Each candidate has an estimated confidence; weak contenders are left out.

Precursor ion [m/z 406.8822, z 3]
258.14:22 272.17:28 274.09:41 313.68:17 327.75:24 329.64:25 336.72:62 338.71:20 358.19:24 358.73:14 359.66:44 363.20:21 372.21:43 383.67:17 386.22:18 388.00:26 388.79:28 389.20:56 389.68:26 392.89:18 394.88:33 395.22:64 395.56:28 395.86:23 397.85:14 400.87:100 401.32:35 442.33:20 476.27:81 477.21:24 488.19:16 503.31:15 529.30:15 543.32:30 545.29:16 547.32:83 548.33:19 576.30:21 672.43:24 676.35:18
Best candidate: AKEITEASQNK
Posterior probability: 0.99
Other candidates: -
Modified residues: none | Chemical formula: C50H87N15O20 | Error: -0.3 ppm | Explained intensity: 54% | Source protein: Cell wall synthesis protein Wag31 (Blon_0803, B7GQ26) | Residues whose order the peaks leave open: A1-I4, Q9-K11
Marked peaks:
258.14 22 none
272.17 28 b(5)++
274.09 41 y(5)++
313.68 17 none
327.75 24 b(6)-H2O++
329.64 25 none
336.72 62 b(6)++
338.71 20 y(6)++
358.19 24 none
358.73 14 none
359.66 44 none
363.20 21 none
372.21 43 b(7)++
383.67 17 none
386.22 18 none
388.00 26 none
388.79 28 none
389.20 56 y(3)
389.68 26 none
392.89 18 none
394.88 33 none
395.22 64 none
395.56 28 none
395.86 23 none
397.85 14 none
400.87 100 precursor-H2O+++
401.32 35 none
442.33 20 b(4)
476.27 81 y(4)
477.21 24 y(4) 13C
488.19 16 none
503.31 15 none
529.30 15 none
543.32 30 b(5)
545.29 16 none
547.32 83 y(5)
548.33 19 y(5) 13C
576.30 21 none
672.43 24 b(6)
676.35 18 y(6)

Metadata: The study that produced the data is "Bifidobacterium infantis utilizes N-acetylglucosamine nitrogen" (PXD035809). The study's record names Bifidobacterium longum subsp. infantis and Bifidobacterium longum subsp. infantis ATCC 15697 = JCM 1222 = DSM 20088. Conditions of this sample: strain: ATCC 15697 (UMA 272); material: cells; medium: modified MRS with L-cysteine 0.03% only; time: mid-exponential phase. Digestion of the proteins employed trypsin. Spectrometer: Orbitrap Fusion. Fragment masses are of low resolution, good to about 0.5 m/z.